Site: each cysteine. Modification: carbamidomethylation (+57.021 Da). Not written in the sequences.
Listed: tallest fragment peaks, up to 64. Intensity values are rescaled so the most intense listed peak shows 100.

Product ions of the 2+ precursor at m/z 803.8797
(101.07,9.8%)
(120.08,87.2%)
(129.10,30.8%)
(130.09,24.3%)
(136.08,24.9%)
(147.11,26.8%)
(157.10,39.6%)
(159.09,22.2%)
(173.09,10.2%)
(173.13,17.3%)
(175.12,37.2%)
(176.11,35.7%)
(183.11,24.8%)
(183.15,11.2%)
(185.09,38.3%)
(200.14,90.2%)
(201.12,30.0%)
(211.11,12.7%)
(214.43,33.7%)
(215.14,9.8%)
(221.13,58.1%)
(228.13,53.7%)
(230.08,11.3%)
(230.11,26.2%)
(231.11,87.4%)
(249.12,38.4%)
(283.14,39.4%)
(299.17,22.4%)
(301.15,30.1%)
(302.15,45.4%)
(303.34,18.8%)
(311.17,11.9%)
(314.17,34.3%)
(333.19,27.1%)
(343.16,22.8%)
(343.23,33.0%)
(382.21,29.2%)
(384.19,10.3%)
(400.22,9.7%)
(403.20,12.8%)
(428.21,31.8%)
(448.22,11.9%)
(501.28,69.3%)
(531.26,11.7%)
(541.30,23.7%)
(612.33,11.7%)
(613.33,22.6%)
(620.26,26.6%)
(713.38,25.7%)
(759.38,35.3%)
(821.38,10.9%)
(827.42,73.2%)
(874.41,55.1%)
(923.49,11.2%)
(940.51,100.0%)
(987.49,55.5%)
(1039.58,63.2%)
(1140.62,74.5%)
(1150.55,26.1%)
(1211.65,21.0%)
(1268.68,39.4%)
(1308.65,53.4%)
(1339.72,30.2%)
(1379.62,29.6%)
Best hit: NLDNYLDSGNPAWK 99%
Modified residues: none | Calculated mass: 1605.7423 Da | Share of listed intensity explained: 31%
Peak assignments: 147.11 = y1 | 333.19 = y2 | 501.28 = y4 | 759.38 = y7 | 874.41 = y8 | 987.49 = y9 | 1150.55 = y10 | 1379.62 = y12 | 228.13 = b2 | 343.16 = b3 | 620.26 = b5 | 129.10 = y1-H2O | 130.09 = y1-NH3 | 211.11 = b2-NH3 | 200.14 = a2 | 283.14 = internal NPA | 136.08 = immonium Y | 159.09 = immonium W

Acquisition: Enzyme: trypsin. Mass spectrometer used: Q Exactive HF.